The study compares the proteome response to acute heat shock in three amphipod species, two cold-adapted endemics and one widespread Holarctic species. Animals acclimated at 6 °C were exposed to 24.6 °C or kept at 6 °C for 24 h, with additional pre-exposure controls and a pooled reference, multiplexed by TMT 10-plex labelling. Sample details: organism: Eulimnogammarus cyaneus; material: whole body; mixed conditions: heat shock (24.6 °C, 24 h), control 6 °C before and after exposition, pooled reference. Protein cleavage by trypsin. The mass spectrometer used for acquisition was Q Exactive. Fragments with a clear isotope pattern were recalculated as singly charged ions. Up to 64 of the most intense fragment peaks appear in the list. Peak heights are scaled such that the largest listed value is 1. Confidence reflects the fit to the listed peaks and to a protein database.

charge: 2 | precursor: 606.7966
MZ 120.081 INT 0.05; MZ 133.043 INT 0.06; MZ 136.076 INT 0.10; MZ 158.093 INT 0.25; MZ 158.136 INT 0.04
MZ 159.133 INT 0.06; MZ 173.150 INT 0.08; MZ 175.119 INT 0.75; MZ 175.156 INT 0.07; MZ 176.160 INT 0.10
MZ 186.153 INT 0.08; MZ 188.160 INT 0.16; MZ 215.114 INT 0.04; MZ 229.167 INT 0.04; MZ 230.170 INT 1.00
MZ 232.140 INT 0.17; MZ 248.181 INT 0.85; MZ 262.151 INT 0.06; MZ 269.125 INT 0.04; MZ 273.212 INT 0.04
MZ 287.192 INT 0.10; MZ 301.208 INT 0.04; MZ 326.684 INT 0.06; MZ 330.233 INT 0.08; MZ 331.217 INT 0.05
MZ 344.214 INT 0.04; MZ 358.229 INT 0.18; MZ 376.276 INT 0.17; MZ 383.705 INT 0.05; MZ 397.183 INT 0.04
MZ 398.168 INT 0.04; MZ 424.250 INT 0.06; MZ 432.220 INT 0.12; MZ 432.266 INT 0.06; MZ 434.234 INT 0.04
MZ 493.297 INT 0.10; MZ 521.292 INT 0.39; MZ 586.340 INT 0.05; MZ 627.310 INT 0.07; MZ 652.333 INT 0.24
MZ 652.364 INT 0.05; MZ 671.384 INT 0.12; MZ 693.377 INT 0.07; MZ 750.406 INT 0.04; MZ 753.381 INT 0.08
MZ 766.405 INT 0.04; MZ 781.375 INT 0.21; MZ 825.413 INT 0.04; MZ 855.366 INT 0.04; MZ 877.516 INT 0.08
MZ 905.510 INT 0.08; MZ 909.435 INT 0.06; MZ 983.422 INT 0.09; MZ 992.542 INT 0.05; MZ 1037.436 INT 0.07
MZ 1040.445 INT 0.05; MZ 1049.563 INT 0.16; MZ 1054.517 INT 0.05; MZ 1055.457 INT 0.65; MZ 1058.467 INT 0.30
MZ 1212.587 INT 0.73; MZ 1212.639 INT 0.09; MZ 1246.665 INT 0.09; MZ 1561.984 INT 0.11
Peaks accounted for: intact tag 230.17, y1 175.12, parent 1212.59, b3 521.29, y1-NH3 158.09, b4 652.33, b5 781.38, b2 358.23, y3 432.22, imm Y 136.08, b1 287.19, a3 493.30, a2 330.23, a5 753.38, b6 909.44, y6 855.37
Proposed peptide: (tmt)-GAYMEQER (prob. 99%)
Formula: C48[13C]4H82N13[15N]O17S
Theoretical neutral mass: 1211.5808 Da
Backbone bonds with an ion: 7 of 7
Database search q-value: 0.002
Precursor neutral mass: 1211.579 Da